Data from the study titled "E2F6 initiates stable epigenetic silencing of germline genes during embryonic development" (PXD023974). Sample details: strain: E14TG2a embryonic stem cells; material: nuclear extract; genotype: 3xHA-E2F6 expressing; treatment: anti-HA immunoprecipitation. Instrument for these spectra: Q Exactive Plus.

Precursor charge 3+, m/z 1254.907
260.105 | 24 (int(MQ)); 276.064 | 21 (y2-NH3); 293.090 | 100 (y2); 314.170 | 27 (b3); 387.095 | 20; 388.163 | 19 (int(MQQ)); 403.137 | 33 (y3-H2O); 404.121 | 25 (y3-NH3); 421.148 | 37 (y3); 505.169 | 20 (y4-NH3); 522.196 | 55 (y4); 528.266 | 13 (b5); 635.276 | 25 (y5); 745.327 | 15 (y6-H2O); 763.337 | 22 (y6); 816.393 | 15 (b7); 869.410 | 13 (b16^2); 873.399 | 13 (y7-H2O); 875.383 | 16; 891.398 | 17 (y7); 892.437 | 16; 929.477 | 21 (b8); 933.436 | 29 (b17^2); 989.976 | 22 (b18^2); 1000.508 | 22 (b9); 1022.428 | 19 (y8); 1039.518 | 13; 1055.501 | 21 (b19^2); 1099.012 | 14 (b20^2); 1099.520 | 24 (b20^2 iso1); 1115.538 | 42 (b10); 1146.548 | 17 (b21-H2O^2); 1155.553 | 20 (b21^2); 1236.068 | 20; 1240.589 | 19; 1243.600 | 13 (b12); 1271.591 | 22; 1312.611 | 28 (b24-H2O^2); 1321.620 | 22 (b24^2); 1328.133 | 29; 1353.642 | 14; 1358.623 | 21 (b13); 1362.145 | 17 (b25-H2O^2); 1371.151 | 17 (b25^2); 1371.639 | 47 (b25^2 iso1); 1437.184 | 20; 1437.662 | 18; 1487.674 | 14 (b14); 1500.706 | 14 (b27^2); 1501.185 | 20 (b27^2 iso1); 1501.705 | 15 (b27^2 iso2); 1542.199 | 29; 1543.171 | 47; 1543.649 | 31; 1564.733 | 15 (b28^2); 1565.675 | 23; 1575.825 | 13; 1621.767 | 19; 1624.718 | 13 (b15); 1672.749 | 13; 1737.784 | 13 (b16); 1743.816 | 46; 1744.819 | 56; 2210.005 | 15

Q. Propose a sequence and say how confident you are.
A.
- LAEVDKC(cam)LADGADEHLQLMSLC(cam)ATVMQQLTQNC(cam) (99%)